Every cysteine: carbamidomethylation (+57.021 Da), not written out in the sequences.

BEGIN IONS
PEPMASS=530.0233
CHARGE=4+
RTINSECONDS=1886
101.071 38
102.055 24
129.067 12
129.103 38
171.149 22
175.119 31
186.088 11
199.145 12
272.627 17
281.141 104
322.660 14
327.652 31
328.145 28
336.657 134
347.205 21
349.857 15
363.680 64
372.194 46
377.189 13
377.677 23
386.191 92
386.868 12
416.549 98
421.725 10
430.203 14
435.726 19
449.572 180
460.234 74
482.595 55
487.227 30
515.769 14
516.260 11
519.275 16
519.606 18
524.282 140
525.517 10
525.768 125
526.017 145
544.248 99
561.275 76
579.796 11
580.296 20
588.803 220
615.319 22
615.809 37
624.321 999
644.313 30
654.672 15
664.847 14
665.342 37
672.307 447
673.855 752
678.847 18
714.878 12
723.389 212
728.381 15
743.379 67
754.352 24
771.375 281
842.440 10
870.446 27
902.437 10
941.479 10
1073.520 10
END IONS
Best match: GRESGGQVVAEKGRETETAR
Confidence: confident, 99%
Other possibilities: none
Elemental formula: C84H145N31O33
Matched peaks:
101.071	immonium Q
102.055	immonium E
171.149	int VV-CO
175.119	y1
186.088	int GQ
199.145	int VV
272.627	b6(2+)
327.652	b7-H2O(2+)
328.145	b7-NH3(2+)
336.657	b7(2+)
347.205	y3
349.857	y9(3+)
377.189	b8-H2O(2+)
377.677	b8-NH3(2+)
386.191	b8(2+)
416.549	y11(3+)
430.203	b4
435.726	b9(2+)
449.572	y12(3+)
460.234	y8(2+)
482.595	y13(3+)
487.227	b5
515.769	y9-NH3(2+)
524.282	y9(2+)
525.517	precursor-H2O(4+)
525.768	precursor-NH3(4+)
526.017	precursor-NH3(4+) 13C
544.248	b6
579.796	y10-H2O(2+)
588.803	y10(2+)
615.319	y11-H2O(2+)
615.809	y11-NH3(2+)
624.321	y11(2+)
644.313	a7
664.847	y12-H2O(2+)
665.342	y12-NH3(2+)
672.307	b7
673.855	y12(2+)
714.878	y13-NH3(2+)
723.389	y13(2+)
743.379	a8
754.352	b8-NH3
771.375	b8
870.446	b9
902.437	y8-NH3
941.479	b10

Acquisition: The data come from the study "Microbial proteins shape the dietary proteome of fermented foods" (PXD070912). Experimental condition: material: tempeh; extract: SDS lysate, S-Trap tryptic peptides. The proteins were cleaved with trypsin. Fragment spectra were generated by HCD and measured on Orbitrap Exploris 480.